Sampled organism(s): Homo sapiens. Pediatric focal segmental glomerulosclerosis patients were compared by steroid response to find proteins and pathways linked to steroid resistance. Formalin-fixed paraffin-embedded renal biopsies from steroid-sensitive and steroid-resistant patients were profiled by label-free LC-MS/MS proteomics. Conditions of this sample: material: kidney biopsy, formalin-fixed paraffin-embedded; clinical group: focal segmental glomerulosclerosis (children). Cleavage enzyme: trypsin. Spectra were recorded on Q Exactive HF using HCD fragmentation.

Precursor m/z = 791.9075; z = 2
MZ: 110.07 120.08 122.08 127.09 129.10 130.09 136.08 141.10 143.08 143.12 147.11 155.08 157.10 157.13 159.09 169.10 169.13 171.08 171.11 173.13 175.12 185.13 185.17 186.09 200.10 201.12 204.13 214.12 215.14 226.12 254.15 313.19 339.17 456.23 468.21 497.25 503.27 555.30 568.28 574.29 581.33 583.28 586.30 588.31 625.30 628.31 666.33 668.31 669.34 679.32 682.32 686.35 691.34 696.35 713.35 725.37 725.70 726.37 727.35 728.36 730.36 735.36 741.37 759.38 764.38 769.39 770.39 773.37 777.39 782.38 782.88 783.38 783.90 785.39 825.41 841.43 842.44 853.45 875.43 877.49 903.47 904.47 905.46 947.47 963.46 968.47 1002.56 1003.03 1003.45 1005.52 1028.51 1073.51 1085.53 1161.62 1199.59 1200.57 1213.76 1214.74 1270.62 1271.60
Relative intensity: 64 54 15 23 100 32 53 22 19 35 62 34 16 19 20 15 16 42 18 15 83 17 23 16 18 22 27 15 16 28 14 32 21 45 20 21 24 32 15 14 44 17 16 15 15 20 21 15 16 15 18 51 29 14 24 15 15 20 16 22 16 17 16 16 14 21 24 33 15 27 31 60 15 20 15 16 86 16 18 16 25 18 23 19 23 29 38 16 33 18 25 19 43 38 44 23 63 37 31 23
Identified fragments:
175.12	y1 +R
456.23	y3 +SH[+57.0215]
555.30	y4 +V
686.35	y5 +M
842.44	y7 +GV
1085.53	y9 +GW
1199.59	y10 +N
1270.62	y11 +A
735.36	y13(2+) +AQ
185.13	b2 +LA
313.19	b3 +Q
741.37	b7
1028.51	b10 +GVM
825.41	y7-17
691.34	y12-17(2+)
726.37	y13-18(2+)
157.13	a2
783.38	p-17(2+)
110.07	Imm-H
159.09	Imm-W
Peptide call: LAQANGWGVMVSH[+57.0215]R
Probability correct: 0.75
Other possibilities: -
Precursor neutral mass: 1581.800 Da